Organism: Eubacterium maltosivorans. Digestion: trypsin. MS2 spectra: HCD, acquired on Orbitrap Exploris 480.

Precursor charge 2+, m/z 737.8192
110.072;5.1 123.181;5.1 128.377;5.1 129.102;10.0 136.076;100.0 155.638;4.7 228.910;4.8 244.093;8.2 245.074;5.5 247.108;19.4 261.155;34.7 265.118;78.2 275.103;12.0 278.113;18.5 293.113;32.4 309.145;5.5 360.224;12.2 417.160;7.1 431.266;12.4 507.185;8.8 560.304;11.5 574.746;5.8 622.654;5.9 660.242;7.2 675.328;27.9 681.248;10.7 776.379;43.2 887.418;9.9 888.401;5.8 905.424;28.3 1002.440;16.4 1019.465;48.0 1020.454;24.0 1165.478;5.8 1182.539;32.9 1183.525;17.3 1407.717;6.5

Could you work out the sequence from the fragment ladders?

The precursor m/z of 737.8192 at charge 2+ translates to a neutral mass of 1473.624 Da.

y ladder (C-terminus first), start = water + proton (19.018):
y2 261.155: +242.137 = possibly E + L/I, or K + N (order not shown)
y3 360.224: +99.069 = V
y4 431.266: +71.042 = A
y5 560.304: +129.038 = E
y6 675.328: +115.024 = D
y7 776.379: +101.051 = T
y8 905.424: +129.045 = E
y9 1019.465: +114.041 = N
y10 1182.539: +163.074 = Y
MH+ - last y ion: 292.09 = possibly E + Y (order not shown)

What the steps support is <292.09>YNETDEAV<242.137>; they leave the rest open.

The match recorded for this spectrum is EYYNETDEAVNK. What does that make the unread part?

292.09 Da is EY, whose residues add up to 292.106.
242.137 Da is NK, whose residues add up to 242.138.
Calculated mass 1473.626 Da; observed 1473.624 Da.

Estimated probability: 0.99
Interpreted peaks: 129.102 y1-H2O+ | 136.076 imm Y | 244.093 internal NE | 261.155 y2+ | 265.118 a2+ | 275.103 b2-H2O+ | 278.113 internal YN | 293.113 b2+ | 360.224 y3+ | 417.160 internal TDEA | 431.266 y4+ | 560.304 y5+ | 675.328 y6+ | 681.248 b5-H2O+ | 776.379 y7+ | 887.418 y8-H2O+ | 888.401 y8-NH3+ | 905.424 y8+ | 1002.440 y9-NH3+ | 1019.465 y9+ | 1182.539 y10+